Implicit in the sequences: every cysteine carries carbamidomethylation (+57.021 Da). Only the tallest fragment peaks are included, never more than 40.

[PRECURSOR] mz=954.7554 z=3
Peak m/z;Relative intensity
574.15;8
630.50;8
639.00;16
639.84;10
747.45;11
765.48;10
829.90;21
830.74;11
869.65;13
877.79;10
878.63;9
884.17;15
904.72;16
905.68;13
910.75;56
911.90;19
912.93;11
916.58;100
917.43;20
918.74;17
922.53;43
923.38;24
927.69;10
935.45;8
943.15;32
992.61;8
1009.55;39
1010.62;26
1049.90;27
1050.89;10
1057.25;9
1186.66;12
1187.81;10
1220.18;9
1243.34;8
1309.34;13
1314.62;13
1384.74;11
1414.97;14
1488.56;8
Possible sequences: not identified

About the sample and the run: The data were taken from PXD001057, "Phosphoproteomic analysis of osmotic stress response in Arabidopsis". The sample was sourced from Arabidopsis thaliana. Spectrometer: LTQ Orbitrap. Fragments were measured at unit resolution, so match them within 0.5 m/z.